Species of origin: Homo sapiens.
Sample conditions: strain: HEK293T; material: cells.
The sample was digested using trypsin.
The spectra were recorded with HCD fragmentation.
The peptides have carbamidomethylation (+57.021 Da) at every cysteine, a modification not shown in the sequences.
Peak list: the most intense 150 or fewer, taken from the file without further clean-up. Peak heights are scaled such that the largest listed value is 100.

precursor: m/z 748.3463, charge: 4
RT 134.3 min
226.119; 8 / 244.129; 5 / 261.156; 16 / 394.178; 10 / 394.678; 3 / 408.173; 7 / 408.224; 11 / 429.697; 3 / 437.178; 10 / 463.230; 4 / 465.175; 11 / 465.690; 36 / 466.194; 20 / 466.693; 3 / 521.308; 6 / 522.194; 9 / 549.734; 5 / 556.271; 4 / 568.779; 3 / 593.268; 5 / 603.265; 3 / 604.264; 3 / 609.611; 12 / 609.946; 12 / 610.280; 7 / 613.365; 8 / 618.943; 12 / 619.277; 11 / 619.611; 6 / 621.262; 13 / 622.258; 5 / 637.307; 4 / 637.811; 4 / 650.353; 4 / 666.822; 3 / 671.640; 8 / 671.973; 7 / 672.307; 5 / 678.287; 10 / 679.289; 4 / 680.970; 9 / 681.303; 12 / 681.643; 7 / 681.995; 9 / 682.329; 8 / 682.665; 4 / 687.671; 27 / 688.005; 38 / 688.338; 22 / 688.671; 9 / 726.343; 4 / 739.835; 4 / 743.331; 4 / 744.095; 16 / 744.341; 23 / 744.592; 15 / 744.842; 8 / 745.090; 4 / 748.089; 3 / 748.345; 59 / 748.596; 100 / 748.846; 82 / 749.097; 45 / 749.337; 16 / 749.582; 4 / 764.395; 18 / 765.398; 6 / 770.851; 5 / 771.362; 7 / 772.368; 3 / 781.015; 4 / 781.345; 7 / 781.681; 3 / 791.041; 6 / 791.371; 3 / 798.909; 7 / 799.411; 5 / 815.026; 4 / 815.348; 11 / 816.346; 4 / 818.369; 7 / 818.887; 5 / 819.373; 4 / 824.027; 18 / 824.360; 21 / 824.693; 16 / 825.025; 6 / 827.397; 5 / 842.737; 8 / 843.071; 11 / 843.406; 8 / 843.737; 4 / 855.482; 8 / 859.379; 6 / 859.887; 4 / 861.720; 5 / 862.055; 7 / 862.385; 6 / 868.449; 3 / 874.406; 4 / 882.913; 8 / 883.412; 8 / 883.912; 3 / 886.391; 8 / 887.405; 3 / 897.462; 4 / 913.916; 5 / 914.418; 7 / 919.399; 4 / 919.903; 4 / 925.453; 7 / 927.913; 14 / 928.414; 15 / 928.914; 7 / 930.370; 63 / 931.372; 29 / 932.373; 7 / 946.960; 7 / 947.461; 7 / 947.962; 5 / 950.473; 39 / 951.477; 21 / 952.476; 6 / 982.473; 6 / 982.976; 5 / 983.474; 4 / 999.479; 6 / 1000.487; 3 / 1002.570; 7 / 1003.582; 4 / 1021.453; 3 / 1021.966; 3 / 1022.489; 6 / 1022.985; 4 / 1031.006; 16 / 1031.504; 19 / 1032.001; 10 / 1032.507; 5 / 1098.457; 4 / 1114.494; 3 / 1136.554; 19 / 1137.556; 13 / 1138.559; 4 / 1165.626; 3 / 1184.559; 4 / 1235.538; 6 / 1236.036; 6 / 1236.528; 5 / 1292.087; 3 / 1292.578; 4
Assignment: [-17.0265]-QDTHGVGHDPAKEFTNHWWNELFNK
Certainty: confident, 99%
Elemental formula: C136H184N38O40; Calculated monoisotopic mass: 2989.3532 Da; Error: +1.0 ppm; Explained intensity: 81%; Organism: Homo sapiens; Neutral mass: 2989.356 Da
Peak identities:
261.156: y2 +NK
408.224: y3 +F
521.308: y4 +L
650.353: y5 +E
764.395: y6 +N
950.473: y7 +W
1136.554: y8 +W
568.779: y8^2
637.307: y9^2 +H
882.913: y13^2
946.960: y14^2 +K
982.473: y15^2 +A
1031.006: y16^2 +P
687.671: y16^3
842.737: y21^3
465.175: b4
522.194: b5 +G
621.262: b6 +V
678.287: b7 +G
815.348: b8 +H
408.173: b8^2
930.370: b9 +D
465.690: b9^2
1098.457: b11 +PA
549.734: b11^2
859.379: b16^2
927.913: b17^2 +H
618.943: b17^3
680.970: b18^3 +W
781.015: b20^3 +WN
1235.538: b21^2 +E
824.027: b21^3
1292.087: b22^2 +L
861.720: b22^3
244.129: y2-NH3
874.406: y13-NH3^2
1022.489: y16-NH3^2
743.331: b14-NH3^2
919.399: b17-NH3^2
437.178: a4
593.268: a6
744.095: precursor-NH3^4
748.345: precursor^4
466.194: b9^2 iso1
466.693: b9^2 iso2
619.277: b17^3 iso1
619.611: b17^3 iso2
637.811: y9^2 iso1
679.289: b7 iso1
681.303: b18^3 iso1
681.643: b18^3 iso2
688.005: y16^3 iso1
688.338: y16^3 iso2
688.671: y16^3 iso3
744.341: precursor-NH3^4 iso1
744.592: precursor-NH3^4 iso2
744.842: precursor-NH3^4 iso3
748.596: precursor^4 iso1
748.846: precursor^4 iso2
749.097: precursor^4 iso3
765.398: y6 iso1
781.345: b20^3 iso1
781.681: b20^3 iso2
816.346: b8 iso1
824.360: b21^3 iso1
824.693: b21^3 iso2
825.025: b21^3 iso3
843.071: y21^3 iso1
843.406: y21^3 iso2
843.737: y21^3 iso3
859.887: b16^2 iso1
862.055: b22^3 iso1
862.385: b22^3 iso2
883.412: y13^2 iso1
883.912: y13^2 iso2
919.903: b17-NH3^2 iso1
928.414: b17^2 iso1
928.914: b17^2 iso2
931.372: b9 iso1
932.373: b9 iso2
947.461: y14^2 iso1
947.962: y14^2 iso2
951.477: y7 iso1
952.476: y7 iso2
982.976: y15^2 iso1
983.474: y15^2 iso2
1022.985: y16-NH3^2 iso1
1031.504: y16^2 iso1
1032.001: y16^2 iso2
1032.507: y16^2 iso3
1137.556: y8 iso1
1138.559: y8 iso2
1236.036: b21^2 iso1
1236.528: b21^2 iso2
1292.578: b22^2 iso1